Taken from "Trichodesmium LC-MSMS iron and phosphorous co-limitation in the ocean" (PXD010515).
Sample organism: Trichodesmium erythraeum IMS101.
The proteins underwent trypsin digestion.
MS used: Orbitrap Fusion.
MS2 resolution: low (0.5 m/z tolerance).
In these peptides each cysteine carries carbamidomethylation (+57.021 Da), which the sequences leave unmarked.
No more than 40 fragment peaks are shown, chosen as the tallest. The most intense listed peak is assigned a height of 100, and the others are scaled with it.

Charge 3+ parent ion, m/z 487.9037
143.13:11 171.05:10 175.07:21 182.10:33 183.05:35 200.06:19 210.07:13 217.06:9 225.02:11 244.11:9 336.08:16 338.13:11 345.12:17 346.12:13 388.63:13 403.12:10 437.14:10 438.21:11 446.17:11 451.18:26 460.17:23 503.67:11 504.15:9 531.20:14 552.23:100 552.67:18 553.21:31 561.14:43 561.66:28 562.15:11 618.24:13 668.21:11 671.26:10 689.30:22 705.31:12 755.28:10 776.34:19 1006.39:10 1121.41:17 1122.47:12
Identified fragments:
y1: 175.07
y2: 338.13
y3: 451.18
y4: 552.23
y5: 689.30
y5++: 345.12
y6: 776.34
y6++: 388.63
y7++: 446.17
y8: 1006.39
y8++: 503.67
y9: 1121.41
y9++: 561.14
y10++: 618.24
b3++: 171.05
y5-H2O: 671.26
y7-H2O++: 437.14
b2-H2O: 210.07
b4-H2O: 438.21
b6-H2O: 668.21
b7-H2O: 755.28
a2: 200.06
y9 iso1: 1122.47
Rank 1: QVIDDDSHTLYR (99%)
Chemical formula: C62H96N18O23
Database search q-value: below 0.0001
Source protein: Arsenite methyltransferase (Tery_1991, Q113T2)
Measured neutral mass: 1460.689 Da